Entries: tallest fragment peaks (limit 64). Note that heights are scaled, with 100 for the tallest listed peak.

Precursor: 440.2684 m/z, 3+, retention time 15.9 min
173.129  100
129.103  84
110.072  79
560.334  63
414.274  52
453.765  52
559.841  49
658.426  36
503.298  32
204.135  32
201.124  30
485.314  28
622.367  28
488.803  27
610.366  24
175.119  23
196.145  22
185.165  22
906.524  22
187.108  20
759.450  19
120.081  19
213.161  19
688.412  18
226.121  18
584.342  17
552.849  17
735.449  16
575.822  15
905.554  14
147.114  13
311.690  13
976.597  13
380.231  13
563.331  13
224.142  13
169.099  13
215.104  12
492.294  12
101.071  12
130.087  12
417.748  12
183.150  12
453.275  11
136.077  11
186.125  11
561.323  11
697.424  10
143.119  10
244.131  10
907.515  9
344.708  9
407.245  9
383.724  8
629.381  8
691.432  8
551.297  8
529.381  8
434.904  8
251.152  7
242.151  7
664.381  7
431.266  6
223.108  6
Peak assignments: 147.114 y(1) +K | 204.135 y(2) +G | 414.274 y(4) +PI | 485.314 y(5) +A | 622.367 y(6) +H | 311.690 y(6)++ | 735.449 y(7) +I | 905.554 y(9) +GI | 453.275 y(9)++ | 976.597 y(10) +A | 488.803 y(10)++ | 552.849 y(11)++ +K | 610.366 y(12)++ +D | 407.245 y(12)+++ | 215.104 b(2) +VD | 584.342 b(6) | 697.424 b(7) +I | 417.748 b(8)++ +H | 129.103 y(1)-H2O | 130.087 y(1)-NH3 | 186.125 y(2)-H2O | 187.108 a(2) | 242.151 internal AGI | 110.072 immonium H
Top hit: VDKAGIIHAPIGK [near certain]
Modifications: none
Calculated mass: 1317.7769 Da
Backbone bonds with an ion: 10 of 12
Neutral mass: 1317.783 Da
Order not shown by the fragments: G5-I6, P10-I11

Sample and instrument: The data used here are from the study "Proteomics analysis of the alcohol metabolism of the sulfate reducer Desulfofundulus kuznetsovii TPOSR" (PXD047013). organism=Desulfofundulus sp. TPOSR. Recorded for this sample: strain: TPOSR (DSM 110707); genome: GCF_011393055.1; material: cells; treatment: lactate (20 mM) as electron donor; time: mid-exponential phase. The enzyme used for digestion was trypsin. Instrument used: Orbitrap Exploris 480. Fragmentation used: HCD.